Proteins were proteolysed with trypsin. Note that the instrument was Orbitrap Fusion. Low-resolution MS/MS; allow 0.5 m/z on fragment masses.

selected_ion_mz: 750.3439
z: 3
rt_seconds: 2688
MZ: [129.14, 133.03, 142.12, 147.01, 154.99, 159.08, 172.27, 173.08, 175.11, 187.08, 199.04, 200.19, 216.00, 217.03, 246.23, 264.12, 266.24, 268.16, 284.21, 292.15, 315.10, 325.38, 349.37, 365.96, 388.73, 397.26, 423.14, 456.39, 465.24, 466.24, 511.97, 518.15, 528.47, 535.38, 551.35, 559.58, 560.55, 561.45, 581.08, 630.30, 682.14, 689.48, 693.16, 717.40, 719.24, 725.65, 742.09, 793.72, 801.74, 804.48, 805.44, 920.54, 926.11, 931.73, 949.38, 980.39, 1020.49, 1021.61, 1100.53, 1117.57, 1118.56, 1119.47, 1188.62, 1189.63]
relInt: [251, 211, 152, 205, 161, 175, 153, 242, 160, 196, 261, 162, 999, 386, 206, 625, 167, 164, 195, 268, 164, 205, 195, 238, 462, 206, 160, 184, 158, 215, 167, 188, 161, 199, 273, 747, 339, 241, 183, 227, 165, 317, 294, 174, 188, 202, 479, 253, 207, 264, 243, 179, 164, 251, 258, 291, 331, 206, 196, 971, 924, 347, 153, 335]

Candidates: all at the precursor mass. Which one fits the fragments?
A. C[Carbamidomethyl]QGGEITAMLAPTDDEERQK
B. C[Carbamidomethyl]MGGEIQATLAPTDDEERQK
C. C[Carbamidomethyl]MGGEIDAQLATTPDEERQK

Selected: B, C[Carbamidomethyl]MGGEIQATLAPTDDEERQK.

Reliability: confident
Identified fragments: y9 at 1117.57 | y9(2+) at 559.58 | a2 at 264.12 | b7(2+) at 388.73 | y8 at 1020.49 | y5 at 689.48 | b2 at 292.15 | y6 at 804.48 | y1-18 at 129.14 | b6-18 at 630.30 | a1 at 133.03 | y14(2+) at 801.74 | y10(3+) at 397.26 | y8 isotope at 1021.61 | y9-17 at 1100.53 | y10 at 1188.62